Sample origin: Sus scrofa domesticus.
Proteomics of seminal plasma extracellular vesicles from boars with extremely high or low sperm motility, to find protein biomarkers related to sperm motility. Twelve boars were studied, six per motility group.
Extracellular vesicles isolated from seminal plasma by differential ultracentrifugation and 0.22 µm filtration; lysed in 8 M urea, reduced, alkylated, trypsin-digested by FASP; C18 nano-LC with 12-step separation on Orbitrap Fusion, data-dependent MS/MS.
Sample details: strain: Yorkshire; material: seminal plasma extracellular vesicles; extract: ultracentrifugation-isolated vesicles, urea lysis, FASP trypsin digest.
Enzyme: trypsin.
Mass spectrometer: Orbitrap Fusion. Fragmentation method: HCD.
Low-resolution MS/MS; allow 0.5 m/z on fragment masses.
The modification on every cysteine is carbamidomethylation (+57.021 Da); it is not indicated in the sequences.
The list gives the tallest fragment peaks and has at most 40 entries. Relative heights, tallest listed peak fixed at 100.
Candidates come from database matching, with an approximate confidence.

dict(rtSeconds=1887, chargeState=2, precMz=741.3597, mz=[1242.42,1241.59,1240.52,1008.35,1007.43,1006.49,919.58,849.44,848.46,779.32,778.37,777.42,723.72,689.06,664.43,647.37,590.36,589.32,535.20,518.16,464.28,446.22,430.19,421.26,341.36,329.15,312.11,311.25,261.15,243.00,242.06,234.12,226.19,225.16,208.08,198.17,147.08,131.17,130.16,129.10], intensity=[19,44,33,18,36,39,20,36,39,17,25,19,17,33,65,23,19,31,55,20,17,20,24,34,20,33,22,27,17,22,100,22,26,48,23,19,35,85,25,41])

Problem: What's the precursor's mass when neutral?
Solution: Subtract 1.00728 from the m/z and multiply the result by 2: 1480.705 Da.

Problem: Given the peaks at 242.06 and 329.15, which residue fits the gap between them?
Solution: The peaks are 87.09 apart, matching serine (S) with residue mass 87.03.

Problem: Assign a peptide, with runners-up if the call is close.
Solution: LQSFSAAIENCNK (99%)

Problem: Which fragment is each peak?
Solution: 129.10 y1-H2O+ | 147.08 y1+ | 225.16 b2-NH3+ | 242.06 b2+ | 261.15 y2+ | 311.25 b3-H2O+ | 329.15 b3+ | 421.26 y3+ | 518.16 y4-NH3+ | 535.20 y4+ | 647.37 y5-NH3+ | 664.43 y5+ | 777.42 y6+ | 848.46 y7+ | 919.58 y8+ | 1006.49 y9+ | 1240.52 y11+